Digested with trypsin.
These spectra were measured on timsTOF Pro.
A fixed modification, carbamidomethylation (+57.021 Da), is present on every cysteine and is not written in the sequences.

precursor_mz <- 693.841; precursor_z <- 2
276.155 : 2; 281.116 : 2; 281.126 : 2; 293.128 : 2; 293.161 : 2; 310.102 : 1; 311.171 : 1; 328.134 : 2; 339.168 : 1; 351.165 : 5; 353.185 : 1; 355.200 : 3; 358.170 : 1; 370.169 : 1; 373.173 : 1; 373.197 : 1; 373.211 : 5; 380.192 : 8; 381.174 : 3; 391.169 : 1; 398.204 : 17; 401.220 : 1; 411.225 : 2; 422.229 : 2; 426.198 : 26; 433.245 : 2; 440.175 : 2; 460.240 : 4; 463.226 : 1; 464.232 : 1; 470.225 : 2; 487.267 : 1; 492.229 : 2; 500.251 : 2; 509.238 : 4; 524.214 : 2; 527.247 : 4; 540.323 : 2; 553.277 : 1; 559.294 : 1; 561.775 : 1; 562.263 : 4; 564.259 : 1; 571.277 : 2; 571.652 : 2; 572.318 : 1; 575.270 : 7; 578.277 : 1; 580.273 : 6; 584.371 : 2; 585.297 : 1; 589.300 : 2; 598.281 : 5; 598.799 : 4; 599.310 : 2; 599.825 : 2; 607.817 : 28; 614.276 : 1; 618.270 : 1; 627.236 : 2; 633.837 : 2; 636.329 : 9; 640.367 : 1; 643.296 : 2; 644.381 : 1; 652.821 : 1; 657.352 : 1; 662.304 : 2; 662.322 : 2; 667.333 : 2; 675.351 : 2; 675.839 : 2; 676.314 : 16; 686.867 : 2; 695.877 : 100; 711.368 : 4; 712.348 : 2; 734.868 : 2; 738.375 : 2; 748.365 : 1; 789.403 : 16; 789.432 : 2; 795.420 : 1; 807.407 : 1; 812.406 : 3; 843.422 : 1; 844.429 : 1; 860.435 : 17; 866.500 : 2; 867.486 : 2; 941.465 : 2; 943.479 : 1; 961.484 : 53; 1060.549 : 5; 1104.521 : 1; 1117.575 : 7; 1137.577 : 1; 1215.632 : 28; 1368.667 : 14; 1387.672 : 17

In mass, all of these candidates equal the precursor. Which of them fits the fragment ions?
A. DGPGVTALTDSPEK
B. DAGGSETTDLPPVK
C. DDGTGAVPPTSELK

A, which is DGPGVTALTDSPEK. Match counts for b and y ions: 18 for A, 1 for B and 1 for C.

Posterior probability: 99%
Fragment ions: y2+ at 276.155; GPGV internal at 311.171; y3-H2O+ at 355.200; y3+ at 373.211; a5+ at 398.204; b5+ at 426.198; y4+ at 460.240; b6-H2O+ at 509.238; b6+ at 527.247; y11++ at 559.294; y5+ at 575.270; b7-H2O+ at 580.273; b7+ at 598.281; y12-NH3++ at 599.310; y12++ at 607.817; y13++ at 636.329; y6+ at 676.314; b8+ at 711.368; y7+ at 789.403; b9+ at 812.406; y8+ at 860.435; y9-H2O+ at 943.479; y9+ at 961.484; y10+ at 1060.549; y11+ at 1117.575